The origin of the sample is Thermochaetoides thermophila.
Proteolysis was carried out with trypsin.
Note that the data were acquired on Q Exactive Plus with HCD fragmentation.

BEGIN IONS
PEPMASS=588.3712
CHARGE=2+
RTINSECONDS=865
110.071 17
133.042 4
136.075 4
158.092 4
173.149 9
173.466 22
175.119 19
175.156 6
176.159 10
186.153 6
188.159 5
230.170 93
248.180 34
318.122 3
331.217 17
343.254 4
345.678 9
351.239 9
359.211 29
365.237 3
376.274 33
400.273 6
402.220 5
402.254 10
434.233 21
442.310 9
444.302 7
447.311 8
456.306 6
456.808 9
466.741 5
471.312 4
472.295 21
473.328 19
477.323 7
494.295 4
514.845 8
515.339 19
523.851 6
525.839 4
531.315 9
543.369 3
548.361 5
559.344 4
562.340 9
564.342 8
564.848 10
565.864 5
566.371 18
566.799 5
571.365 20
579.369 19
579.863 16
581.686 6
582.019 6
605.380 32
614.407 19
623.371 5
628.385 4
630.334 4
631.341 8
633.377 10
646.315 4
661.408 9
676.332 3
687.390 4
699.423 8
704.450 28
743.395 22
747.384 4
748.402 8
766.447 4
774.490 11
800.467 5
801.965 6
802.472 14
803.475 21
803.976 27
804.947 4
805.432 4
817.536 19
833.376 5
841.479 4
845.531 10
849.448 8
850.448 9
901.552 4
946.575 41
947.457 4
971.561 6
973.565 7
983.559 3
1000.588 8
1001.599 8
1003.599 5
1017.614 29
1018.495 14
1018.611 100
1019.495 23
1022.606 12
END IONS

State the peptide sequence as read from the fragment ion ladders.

From precursor m/z 588.3712 and charge 2+, the neutral mass comes to 1174.728 Da.

For the y series, read from the C-terminus and start from water plus a proton (19.018):
y1 376.274: +357.256 = K(+229.16)
y2 477.323: +101.049 = T
y3 548.361: +71.038 = A
y4 605.380: +57.019 = G
y5 704.450: +99.070 = V
y6 817.536: +113.086 = L/I
The last y ion falls 358.20 short of MH+, which corresponds to E with the terminal +229.16

b ladder, read from the N-terminal end, beginning with a proton (1.007):
b1 359.211: +358.204 = E with the terminal +229.16
b2 472.295: +113.084 = L/I
b3 571.365: +99.070 = V
b4 628.385: +57.020 = G
b5 699.423: +71.038 = A
b6 800.467: +101.044 = T
MH+ less water exceeds the last b ion by 357.26, corresponding to K(+229.16)

Spectrum assigned to [TMT6plex]-EIVGATK[TMT6plex] (calc. 1174.733 Da). The masses do not tell L from I, so that choice is not read from the ladders.

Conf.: almost certain
What each peak is: intact tag 230.17, y1 376.27, y4 605.38, b1 359.21, y5 704.45, b2 472.30, b3 571.37, prec-18^2+ 579.37, y6 817.54, a1 331.22, prec-17^2+ 579.86, b5 699.42, y2 477.32, a2 444.30, y3 548.36, b6 800.47, b4 628.39, a3 543.37
Likely also present: [TMT6plex]-GLMPDGTTR (2+, m/z 588.82): y1 175.12, b2 400.27, y4 434.23, b3 531.32, y6 646.32, b5 743.40